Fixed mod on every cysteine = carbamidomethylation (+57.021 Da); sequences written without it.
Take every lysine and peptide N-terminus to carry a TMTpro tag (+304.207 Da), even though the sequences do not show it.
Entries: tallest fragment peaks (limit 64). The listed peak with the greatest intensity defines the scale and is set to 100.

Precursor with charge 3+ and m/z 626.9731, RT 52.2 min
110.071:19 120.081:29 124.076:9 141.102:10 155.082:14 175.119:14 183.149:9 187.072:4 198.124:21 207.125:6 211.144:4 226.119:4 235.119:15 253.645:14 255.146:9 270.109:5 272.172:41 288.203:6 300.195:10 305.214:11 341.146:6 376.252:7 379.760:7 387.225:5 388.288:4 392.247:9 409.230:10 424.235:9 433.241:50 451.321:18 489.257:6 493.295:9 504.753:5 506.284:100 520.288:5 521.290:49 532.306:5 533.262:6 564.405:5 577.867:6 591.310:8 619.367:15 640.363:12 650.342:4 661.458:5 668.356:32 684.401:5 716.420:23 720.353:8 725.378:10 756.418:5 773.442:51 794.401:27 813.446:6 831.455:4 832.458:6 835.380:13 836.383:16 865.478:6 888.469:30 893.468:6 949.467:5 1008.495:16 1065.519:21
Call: SEFGS[Phospho]VDGPLPHPR [firm]
Modifications: phosphorylation on S5
Elemental formula: C74[13C]7H125N20[15N]2O27P
Error: -1.2 ppm
Cleavages seen: 12 of 13
Protein: Transport and Golgi organization protein 1 homolog (MIA3, Q5JRA6)
Residues: 1702-1715
Organism: Homo sapiens
Measured neutral mass: 1877.897 Da
Fragment ions:
175.119 → y1
272.172 → y2
409.230 → y3
506.284 → y4
253.645 → y4++
619.367 → y5
716.420 → y6
773.442 → y7
387.225 → y7++
888.469 → y8
392.247 → b1
521.290 → b2
668.356 → b3
725.378 → b4
255.146 → y2-NH3
489.257 → y4-NH3
756.418 → y7-NH3
650.342 → b3-H2O
794.401 → b5-H3PO4
893.468 → b6-H3PO4
1008.495 → b7-H3PO4
1065.519 → b8-H3PO4
493.295 → a2
640.363 → a3
155.082 → int. GP
183.149 → int. PL-CO
207.125 → int. PH-CO
211.144 → int. PL
235.119 → int. PH
270.109 → int. DGP
110.071 → immonium H
120.081 → immonium F
305.214 → cleaved tag

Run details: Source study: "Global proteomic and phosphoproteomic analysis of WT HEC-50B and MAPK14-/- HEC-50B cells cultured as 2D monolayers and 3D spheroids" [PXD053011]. This one is from Homo sapiens. Sample conditions: strain: HEC-50B; material: cells; time: 12 days culture; extract: phosphopeptides (Fe-NTA enrichment); mixed conditions: wild type and MAPK14 knockout, 2D monolayer and 3D spheroid; fraction: 3. Enzyme: trypsin. Instrument: Orbitrap Exploris 480, HCD.